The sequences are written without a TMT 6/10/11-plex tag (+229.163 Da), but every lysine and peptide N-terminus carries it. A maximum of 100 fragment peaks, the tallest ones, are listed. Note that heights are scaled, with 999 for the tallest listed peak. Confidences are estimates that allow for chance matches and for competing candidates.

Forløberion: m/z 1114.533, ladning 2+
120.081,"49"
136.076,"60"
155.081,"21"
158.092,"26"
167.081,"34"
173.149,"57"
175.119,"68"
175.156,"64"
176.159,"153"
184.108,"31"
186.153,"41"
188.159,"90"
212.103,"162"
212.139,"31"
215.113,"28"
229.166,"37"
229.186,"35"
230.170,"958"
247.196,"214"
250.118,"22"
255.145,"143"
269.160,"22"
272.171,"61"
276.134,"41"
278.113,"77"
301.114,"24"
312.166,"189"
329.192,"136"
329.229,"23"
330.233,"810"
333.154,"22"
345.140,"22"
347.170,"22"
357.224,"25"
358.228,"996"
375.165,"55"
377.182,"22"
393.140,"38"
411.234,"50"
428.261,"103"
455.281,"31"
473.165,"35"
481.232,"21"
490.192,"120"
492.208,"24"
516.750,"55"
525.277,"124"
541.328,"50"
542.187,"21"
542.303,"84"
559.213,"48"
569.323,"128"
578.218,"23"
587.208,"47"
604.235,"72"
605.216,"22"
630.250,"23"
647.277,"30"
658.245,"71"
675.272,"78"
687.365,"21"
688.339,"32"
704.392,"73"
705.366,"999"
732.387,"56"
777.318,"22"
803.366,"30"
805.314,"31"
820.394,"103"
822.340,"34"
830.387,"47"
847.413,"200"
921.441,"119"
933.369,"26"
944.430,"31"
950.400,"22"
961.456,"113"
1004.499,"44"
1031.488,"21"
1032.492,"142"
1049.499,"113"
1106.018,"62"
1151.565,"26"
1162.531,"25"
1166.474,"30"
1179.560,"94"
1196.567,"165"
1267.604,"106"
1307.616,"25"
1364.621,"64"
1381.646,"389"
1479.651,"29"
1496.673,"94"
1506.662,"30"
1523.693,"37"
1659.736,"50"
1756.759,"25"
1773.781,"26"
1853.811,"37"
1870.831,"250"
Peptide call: QPNYDNAFQTDYNVGPR (confidence 0.99)
Modified residues: only the fixed ones
Formula: C95[13C]4H143N26[15N]O32
Observed mass: 2227.051 Da
Order not shown by the fragments: none
Matched peaks:
  175.119 y1
  272.171 y2
  329.192 y3
  428.261 y4
  542.303 y5
  705.366 y6
  820.394 y7
  921.441 y8
  1049.499 y9
  1196.567 y10
  1267.604 y11
  1381.646 y12
  1496.673 y13
  1659.736 y14
  1773.781 y15
  1870.831 y16
  358.228 b1
  455.281 b2
  569.323 b3
  732.387 b4
  847.413 b5
  961.456 b6
  1032.492 b7
  1179.560 b8
  1307.616 b9
  1523.693 b11
  158.092 y1-NH3
  255.145 y2-NH3
  312.166 y3-NH3
  411.234 y4-NH3
  525.277 y5-NH3
  688.339 y6-NH3
  803.366 y7-NH3
  1031.488 y9-H2O
  1364.621 y12-NH3
  1479.651 y13-NH3
  1756.759 y15-NH3
  1853.811 y16-NH3
  944.430 b6-NH3
  1162.531 b8-NH3
  1506.662 b11-NH3
  330.233 a1
  541.328 a3
  704.392 a4
  1004.499 a7
  1151.565 a8
  1106.018 parent-NH3²⁺
  155.081 int(GP)
  184.108 int(PN-CO)
  212.103 int(PN)
  250.118 int(NY-CO)
  276.134 int(FQ)
  278.113 int(NY)
  301.114 int(DNA)
  333.154 int(NAF)
  345.140 int(QTD)
  347.170 int(AFQ)
  375.165 int(PNY)
  377.182 int(FQT)
  393.140 int(NYD)
  490.192 int(PNYD)
  492.208 int(FQTD)
  604.235 int(PNYDN)
  675.272 int(PNYDNA)
  120.081 imm(F)
  136.076 imm(Y)
  230.170 tag ion

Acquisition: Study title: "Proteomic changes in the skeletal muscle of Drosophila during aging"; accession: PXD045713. Organism: Drosophila melanogaster. Experimental condition: run type: fraction series; strain: w1118; material: thorax (skeletal muscle), male; mixed conditions: age 1 week and 8 weeks; fraction: 10. Protein cleavage by trypsin. Spectra were recorded on Orbitrap Fusion using HCD fragmentation.